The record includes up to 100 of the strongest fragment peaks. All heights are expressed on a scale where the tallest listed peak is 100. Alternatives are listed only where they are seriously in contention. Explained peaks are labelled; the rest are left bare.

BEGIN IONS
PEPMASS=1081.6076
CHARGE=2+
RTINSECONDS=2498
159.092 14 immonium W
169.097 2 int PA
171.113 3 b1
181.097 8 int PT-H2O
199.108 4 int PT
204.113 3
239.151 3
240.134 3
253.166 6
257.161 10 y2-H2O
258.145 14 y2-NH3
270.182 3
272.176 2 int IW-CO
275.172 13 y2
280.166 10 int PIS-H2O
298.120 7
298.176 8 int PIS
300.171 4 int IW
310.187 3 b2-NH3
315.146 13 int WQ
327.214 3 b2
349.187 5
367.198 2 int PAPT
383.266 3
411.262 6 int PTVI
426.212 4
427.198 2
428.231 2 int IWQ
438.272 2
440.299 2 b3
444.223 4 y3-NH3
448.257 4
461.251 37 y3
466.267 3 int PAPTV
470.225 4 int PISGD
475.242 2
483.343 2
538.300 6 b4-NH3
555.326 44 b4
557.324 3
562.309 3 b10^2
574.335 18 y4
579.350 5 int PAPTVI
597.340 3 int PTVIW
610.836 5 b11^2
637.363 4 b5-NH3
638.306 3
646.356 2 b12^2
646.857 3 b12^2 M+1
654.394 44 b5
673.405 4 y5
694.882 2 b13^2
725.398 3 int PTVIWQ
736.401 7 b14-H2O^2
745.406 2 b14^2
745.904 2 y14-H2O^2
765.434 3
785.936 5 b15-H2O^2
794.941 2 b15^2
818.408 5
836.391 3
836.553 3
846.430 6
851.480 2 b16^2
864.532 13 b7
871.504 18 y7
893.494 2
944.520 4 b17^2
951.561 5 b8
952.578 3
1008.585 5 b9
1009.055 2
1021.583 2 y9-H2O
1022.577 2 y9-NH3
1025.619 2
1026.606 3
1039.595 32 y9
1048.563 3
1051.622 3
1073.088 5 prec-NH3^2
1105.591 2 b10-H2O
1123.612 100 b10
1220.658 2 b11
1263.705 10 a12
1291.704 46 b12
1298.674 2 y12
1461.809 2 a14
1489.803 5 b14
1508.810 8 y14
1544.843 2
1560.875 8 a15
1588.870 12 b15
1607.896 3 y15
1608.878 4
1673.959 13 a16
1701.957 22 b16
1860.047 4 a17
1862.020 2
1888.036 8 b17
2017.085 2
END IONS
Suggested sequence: [+57.0215]-LRLDVPISGDPAPTVIWQK - 0.60
Precursor neutral mass: 2161.201 Da

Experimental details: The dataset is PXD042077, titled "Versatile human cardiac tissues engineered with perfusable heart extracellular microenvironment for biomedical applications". The sample material stems from Sus scrofa domesticus. Sample details: material: decellularized heart extracellular matrix hydrogel. Proteins were proteolysed with trypsin. Setup: Q Exactive HF, HCD.